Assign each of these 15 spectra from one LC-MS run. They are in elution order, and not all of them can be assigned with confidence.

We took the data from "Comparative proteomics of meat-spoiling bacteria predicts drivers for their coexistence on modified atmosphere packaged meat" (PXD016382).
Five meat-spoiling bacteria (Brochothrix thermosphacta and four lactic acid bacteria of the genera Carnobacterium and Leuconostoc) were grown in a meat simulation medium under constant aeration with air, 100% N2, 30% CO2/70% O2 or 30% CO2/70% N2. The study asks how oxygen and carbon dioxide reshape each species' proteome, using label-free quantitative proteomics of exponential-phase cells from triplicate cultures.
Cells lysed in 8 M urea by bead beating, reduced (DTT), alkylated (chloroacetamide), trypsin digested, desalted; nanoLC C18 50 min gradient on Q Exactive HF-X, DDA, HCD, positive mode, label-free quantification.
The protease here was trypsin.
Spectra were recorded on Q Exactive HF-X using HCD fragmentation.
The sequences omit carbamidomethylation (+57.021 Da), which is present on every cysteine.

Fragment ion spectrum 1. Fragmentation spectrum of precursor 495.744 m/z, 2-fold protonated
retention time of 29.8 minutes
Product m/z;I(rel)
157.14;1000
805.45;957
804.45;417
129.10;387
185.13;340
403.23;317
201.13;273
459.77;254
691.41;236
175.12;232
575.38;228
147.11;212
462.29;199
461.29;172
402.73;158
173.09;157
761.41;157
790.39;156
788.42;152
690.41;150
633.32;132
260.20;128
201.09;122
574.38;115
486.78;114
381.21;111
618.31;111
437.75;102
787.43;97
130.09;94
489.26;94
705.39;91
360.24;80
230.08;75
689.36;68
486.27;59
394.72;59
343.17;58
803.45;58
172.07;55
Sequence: AETAEWQR
Estimated confidence: good, 90%
Calculated monoisotopic mass: 989.4567 Da
Matched intensity: 11%
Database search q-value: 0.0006
Residues the ladder does not order: A1-E2, T3-A4, W6-Q7
Peak labels: y1+ at 175.12; y3+ at 489.26; y4+ at 618.31; y6+ at 790.39; b2+ at 201.09; a2+ at 173.09

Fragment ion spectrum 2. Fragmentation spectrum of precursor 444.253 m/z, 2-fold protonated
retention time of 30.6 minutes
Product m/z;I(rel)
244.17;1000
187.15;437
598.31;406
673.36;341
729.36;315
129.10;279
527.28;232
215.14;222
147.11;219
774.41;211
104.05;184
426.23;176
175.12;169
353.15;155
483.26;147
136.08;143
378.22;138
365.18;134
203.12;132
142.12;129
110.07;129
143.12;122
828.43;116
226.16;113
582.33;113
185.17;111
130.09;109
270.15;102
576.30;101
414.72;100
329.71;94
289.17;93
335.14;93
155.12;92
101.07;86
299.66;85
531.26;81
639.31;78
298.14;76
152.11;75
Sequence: LTSNLDPK
Estimated confidence: firm, 99%
Calculated monoisotopic mass: 886.4760 Da
Matched intensity: 41%
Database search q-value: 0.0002
Residues the ladder does not order: S3-D6
Peak labels: y1+ at 147.11; y2+ at 244.17; y6+ at 673.36; y7+ at 774.41; b2+ at 215.14; y1-H2O+ at 129.10; y1-NH3+ at 130.09; y2-H2O+ at 226.16; a2+ at 187.15
Likely co-fragmented peptide: QGTTIVMATHNR, charge 3, m/z 443.57; its peaks: y1+ at 175.12; y2+ at 289.17; y3+ at 426.23; y4+ at 527.28; y5+ at 598.31; y6+ at 729.36; y7+ at 828.43

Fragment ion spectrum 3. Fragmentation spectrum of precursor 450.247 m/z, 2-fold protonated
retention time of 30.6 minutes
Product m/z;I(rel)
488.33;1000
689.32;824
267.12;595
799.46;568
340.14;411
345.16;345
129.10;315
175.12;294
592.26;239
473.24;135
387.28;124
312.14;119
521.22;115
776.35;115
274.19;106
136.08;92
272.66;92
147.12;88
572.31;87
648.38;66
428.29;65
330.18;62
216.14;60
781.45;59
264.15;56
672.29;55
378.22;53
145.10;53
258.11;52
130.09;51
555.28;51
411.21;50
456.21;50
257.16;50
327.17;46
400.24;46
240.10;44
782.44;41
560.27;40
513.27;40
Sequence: SGPHIFNK
Estimated confidence: tentative, 60%
Peak labels: y1+ at 147.12; y6++ at 378.22; y1-NH3+ at 130.09

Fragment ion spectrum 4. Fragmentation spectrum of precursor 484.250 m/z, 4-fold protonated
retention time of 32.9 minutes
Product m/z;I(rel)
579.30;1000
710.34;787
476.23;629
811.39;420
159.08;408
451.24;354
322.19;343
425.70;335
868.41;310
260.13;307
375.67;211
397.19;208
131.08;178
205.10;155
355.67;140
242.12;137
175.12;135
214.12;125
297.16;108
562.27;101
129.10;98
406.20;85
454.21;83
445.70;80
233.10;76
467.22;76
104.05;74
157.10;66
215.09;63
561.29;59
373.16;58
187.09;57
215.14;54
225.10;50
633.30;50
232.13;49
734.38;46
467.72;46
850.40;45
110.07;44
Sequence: LESHPEHVIMKPEEMK
Estimated confidence: tentative, 60%
Peak labels: y5+ at 633.30; y12++ at 734.38; b4+ at 467.22; a2+ at 215.14; immonium M at 104.05; immonium H at 110.07

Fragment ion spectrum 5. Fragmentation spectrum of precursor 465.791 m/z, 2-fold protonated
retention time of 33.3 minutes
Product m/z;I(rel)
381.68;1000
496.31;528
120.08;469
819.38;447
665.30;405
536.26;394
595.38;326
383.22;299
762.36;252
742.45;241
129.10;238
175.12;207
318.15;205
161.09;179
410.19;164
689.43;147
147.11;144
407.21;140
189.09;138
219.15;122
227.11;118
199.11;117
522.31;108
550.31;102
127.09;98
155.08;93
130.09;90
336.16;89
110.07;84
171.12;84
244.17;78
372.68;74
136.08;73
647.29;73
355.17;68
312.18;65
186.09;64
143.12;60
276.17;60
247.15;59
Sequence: IQTATGIVK
Estimated confidence: good, 90%
Calculated monoisotopic mass: 929.5546 Da
Matched intensity: 5%
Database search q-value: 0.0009
Residues the ladder does not order: I1-Q2, T3-V8
Peak labels: y1+ at 147.11; y7+ at 689.43; y1-NH3+ at 130.09

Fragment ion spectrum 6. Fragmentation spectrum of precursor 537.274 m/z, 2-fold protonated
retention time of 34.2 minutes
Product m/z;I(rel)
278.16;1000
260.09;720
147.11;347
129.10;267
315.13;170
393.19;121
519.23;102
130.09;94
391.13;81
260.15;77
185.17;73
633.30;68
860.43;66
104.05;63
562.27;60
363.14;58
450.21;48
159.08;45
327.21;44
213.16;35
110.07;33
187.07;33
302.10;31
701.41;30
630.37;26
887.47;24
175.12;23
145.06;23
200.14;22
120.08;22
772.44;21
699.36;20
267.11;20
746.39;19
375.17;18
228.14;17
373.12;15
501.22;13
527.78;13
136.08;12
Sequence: DADAANEVIR
Estimated confidence: good, 90%
Calculated monoisotopic mass: 1072.5149 Da
Matched intensity: 6%
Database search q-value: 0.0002
Organism: Brochothrix thermosphacta
Residues the ladder does not order: D1-A2, N6-I9
Peak labels: y1+ at 175.12; y5+ at 630.37; y6+ at 701.41; y7+ at 772.44; y8+ at 887.47; b2+ at 187.07; b3+ at 302.10; a2+ at 159.08

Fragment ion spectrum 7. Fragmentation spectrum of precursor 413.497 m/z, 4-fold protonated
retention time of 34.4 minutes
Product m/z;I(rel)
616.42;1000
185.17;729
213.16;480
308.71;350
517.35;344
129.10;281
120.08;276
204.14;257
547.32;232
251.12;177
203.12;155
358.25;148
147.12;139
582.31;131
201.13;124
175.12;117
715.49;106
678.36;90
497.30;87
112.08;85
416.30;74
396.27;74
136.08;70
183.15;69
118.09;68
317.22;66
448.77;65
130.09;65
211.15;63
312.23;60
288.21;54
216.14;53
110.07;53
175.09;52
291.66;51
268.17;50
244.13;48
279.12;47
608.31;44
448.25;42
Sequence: TDKVITPHLEEIKK
Estimated confidence: tentative, 60%
Peak labels: y1+ at 147.12; y7++ at 448.77; y8++ at 497.30; y1-NH3+ at 130.09; immonium H at 110.07

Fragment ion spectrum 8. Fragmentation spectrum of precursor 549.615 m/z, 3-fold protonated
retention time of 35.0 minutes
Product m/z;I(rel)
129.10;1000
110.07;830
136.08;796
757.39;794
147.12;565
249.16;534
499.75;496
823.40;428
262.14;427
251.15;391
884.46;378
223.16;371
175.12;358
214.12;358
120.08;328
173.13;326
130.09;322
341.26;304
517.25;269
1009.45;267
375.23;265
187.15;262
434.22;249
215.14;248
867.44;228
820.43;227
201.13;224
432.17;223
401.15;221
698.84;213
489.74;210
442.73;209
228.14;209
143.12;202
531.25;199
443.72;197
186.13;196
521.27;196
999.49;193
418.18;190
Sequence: HLTLADEPCHNLAR
Estimated confidence: tentative, 60%
Peak labels: y1+ at 175.12; y7+ at 867.44; y7++ at 434.22; y12++ at 698.84; b2+ at 251.15; y8-H2O++ at 489.74; a2+ at 223.16; immonium H at 110.07

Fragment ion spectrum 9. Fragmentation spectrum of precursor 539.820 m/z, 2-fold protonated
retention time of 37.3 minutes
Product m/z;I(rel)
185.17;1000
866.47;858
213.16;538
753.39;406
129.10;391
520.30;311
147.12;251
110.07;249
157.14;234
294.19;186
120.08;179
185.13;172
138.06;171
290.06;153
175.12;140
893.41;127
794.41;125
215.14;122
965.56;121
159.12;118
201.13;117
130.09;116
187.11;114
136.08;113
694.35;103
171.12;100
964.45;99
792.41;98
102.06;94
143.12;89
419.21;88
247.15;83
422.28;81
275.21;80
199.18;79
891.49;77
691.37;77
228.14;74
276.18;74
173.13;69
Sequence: IVISEDFKK
Estimated confidence: firm, 98%
Calculated monoisotopic mass: 1077.6070 Da
Matched intensity: 55%
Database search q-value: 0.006
Organism: Brochothrix thermosphacta
Residues the ladder does not order: I1-V2, S4-D6
Peak labels: y1+ at 147.12; y2+ at 275.21; y3+ at 422.28; y6+ at 753.39; y7+ at 866.47; b2+ at 213.16; y1-H2O+ at 129.10; y1-NH3+ at 130.09; a2+ at 185.17; int(IS-CO) at 173.13; int(IS) at 201.13; int(FK) at 276.18; immonium E at 102.06; immonium F at 120.08

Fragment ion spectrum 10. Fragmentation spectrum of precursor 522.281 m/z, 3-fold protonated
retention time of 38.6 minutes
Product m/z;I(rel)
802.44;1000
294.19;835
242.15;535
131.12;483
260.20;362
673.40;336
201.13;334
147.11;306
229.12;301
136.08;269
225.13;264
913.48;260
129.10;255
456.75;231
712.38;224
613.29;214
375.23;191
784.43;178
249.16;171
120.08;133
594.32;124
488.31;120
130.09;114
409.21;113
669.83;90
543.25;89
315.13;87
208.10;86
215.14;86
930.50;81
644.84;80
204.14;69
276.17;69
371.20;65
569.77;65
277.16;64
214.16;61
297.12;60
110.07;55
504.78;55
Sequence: YLTPLAQKGDEMAK
Estimated confidence: tentative, 60%
Peak labels: y1+ at 147.11; y11++ at 594.32; y12++ at 644.84; b2+ at 277.16; y1-NH3+ at 130.09; y2-NH3+ at 201.13; a2+ at 249.16; immonium Y at 136.08

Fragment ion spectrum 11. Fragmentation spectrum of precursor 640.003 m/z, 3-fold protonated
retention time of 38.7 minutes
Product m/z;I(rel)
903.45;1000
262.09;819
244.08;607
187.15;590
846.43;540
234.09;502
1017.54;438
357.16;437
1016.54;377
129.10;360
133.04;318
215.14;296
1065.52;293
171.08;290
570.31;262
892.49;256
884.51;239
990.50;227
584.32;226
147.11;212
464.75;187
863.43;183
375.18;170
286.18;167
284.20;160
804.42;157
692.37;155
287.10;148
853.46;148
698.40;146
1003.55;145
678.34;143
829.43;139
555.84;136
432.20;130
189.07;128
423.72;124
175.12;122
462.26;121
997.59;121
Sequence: SDRDINKVWLQEGTEK
Estimated confidence: good, 90%
Calculated monoisotopic mass: 1916.9592 Da
Matched intensity: 11%
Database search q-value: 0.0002
Organism: Brochothrix thermosphacta
Residues the ladder does not order: S1-K7, L10-E15
Peak labels: y1+ at 147.11; y7+ at 804.42; y8+ at 990.50; b7+ at 829.43; b8++ at 464.75; y1-H2O+ at 129.10

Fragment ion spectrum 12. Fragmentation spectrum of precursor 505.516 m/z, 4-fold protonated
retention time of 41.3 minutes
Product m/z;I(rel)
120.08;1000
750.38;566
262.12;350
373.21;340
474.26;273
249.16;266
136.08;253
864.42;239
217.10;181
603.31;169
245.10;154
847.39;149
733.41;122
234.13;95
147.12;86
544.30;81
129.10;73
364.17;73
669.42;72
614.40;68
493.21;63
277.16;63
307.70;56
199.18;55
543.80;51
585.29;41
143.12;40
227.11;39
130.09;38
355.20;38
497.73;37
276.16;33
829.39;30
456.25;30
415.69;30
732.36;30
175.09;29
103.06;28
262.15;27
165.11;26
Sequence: YIDPDNKEMLADPEKLK
Estimated confidence: tentative, 60%
Peak labels: y1+ at 147.12; y5+ at 614.40; y5++ at 307.70; b2+ at 277.16; y1-NH3+ at 130.09; b7-NH3+ at 829.39; a2+ at 249.16; immonium Y at 136.08

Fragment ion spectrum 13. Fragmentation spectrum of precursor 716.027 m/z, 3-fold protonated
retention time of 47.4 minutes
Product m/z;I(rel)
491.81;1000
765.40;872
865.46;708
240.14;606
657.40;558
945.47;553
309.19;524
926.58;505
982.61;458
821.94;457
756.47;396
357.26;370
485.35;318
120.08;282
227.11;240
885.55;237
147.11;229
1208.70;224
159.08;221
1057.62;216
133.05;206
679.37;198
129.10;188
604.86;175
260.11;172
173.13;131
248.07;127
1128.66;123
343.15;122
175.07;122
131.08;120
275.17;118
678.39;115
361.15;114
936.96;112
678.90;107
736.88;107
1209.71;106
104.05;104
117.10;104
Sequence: DSNEDTEFPEPPSVDVIKK
Estimated confidence: good, 90%
Calculated monoisotopic mass: 2145.0114 Da
Matched intensity: 26%
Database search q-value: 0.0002
Organism: Brochothrix thermosphacta
Residues the ladder does not order: D1-E7, P9-E10, P12-K18
Peak labels: y1+ at 147.11; y8+ at 885.55; y9+ at 982.61; y9++ at 491.81; y11+ at 1208.70; y11++ at 604.86; y12++ at 678.39; y1-H2O+ at 129.10; a2+ at 175.07; immonium F at 120.08
Likely co-fragmented peptide: GTVCSLGDNDAMGLVGDKPLK, charge 3, m/z 716.36; its peaks: b2+ at 159.08; y3+ at 357.26; y4+ at 485.35; y6+ at 657.40; y7+ at 756.47; y9+ at 926.58; y10+ at 1057.62; y11+ at 1128.66

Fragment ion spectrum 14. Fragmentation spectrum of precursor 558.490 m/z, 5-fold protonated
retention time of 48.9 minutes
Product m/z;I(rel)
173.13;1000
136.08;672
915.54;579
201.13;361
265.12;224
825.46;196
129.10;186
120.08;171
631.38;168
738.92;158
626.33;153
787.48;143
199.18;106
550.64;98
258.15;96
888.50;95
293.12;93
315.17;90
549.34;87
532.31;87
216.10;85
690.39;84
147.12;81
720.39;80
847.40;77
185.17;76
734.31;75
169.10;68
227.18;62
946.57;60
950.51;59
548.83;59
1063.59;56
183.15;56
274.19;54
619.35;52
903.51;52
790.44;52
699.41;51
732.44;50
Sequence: YEDEADRFIPLTDKNELLGDHAVK
Estimated confidence: good, 90%
Calculated monoisotopic mass: 2787.3715 Da
Matched intensity: 32%
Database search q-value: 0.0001
Organism: Brochothrix thermosphacta
Residues the ladder does not order: Y1-E2, D3-I9, P10-L11, T12-L18, G19-V23
Peak labels: y1+ at 147.12; y6+ at 626.33; y13++ at 720.39; y15++ at 825.46; y15+++ at 550.64; b2+ at 293.12; y1-H2O+ at 129.10; a2+ at 265.12; immonium F at 120.08; immonium Y at 136.08

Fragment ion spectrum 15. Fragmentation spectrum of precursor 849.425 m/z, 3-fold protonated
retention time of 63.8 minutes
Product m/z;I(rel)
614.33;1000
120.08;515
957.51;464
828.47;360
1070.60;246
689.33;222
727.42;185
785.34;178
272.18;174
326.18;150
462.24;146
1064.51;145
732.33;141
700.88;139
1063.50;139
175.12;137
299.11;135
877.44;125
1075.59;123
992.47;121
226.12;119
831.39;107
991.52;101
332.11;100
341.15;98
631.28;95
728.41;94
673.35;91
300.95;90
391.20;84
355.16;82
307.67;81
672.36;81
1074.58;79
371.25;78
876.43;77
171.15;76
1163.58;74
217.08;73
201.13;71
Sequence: TDDPQDLTDLNTFIETLPNVER
Estimated confidence: good, 90%
Calculated monoisotopic mass: 2545.2184 Da
Matched intensity: 54%
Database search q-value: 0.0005
Organism: Brochothrix thermosphacta
Residues the ladder does not order: T1-D2, P4-L7, T8-F13, P18-E21
Peak labels: y1+ at 175.12; y5+ at 614.33; y5++ at 307.67; y6+ at 727.42; y7+ at 828.47; y8+ at 957.51; y9+ at 1070.60; b2+ at 217.08; b3+ at 332.11; b7+ at 785.34; int(PQ) at 226.12; int(DPQ) at 341.15; immonium F at 120.08